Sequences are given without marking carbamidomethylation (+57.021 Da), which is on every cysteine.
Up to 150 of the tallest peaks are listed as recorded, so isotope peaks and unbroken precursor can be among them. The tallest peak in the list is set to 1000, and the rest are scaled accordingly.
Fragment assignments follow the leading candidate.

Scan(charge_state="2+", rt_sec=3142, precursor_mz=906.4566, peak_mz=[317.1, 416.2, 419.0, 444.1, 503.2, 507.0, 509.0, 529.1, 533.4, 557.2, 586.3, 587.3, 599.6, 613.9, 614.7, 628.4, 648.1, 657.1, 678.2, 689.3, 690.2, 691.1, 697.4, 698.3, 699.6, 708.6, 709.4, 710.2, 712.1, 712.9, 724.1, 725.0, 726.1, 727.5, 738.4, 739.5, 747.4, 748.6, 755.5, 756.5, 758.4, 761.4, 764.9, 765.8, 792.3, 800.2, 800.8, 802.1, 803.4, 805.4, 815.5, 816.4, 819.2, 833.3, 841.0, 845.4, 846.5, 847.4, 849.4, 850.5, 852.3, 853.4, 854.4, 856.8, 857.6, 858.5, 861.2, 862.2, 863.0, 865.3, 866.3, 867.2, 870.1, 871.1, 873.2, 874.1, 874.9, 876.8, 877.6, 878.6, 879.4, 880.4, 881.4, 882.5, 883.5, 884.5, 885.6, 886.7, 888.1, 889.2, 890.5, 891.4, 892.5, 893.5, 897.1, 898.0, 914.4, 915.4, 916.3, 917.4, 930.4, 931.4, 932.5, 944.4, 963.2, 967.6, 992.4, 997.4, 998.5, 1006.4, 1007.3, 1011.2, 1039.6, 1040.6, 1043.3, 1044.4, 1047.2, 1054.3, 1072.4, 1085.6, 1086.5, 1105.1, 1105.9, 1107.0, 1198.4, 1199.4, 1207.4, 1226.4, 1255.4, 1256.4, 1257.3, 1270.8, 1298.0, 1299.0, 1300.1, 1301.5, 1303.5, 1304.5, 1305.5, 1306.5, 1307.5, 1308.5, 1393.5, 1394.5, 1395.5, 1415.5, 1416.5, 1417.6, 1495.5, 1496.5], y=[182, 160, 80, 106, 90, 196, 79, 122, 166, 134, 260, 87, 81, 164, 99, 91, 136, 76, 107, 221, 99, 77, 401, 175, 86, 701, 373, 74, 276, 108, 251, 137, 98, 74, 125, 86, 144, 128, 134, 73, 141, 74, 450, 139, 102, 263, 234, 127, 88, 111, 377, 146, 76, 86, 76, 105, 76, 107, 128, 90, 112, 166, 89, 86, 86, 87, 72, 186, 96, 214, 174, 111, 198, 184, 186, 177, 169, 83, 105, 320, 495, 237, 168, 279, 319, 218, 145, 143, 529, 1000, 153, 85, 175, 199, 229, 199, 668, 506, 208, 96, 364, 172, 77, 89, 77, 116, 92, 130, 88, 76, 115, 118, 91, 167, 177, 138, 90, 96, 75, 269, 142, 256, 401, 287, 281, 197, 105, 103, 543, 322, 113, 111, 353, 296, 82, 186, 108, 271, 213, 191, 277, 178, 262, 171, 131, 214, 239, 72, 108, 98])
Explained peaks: {"317.1": "y3", "416.2": "y4", "586.3": "y6", "758.4": "y8", "815.5": "y9", "930.4": "y10", "1198.4": "y13", "1255.4": "y14", "1415.5": "y15", "708.6": "y15(2+)", "764.9": "y16(2+)", "557.2": "b5", "882.5": "b9", "997.4": "b10", "1054.3": "b11", "1226.4": "b13", "1495.5": "b16", "865.3": "b9-NH3", "529.1": "y5 or a5", "587.3": "y6 13C", "816.4": "y9 13C", "931.4": "y10 13C", "998.5": "b10 13C", "1199.4": "y13 13C", "1256.4": "y14 13C", "1496.5": "b16 13C"}
Sequence: VLAICGPGNN[Deamidated]GGDGLVAAR
Certainty: very likely
Elemental formula: C75H126N24O26S; Calculated monoisotopic mass: 1810.8996 Da; Matched intensity: 22%; Bonds covered: 10 of 18; Observed mass: 1810.899 Da; Order not fixed by the main ion series: V1-A3, P7-N9, G12-D13, G14-L15, A17-R19

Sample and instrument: Peptides were produced with trypsin as the protease. MS/MS fragmentation: CID. Fragment m/z values are accurate only to about 0.5.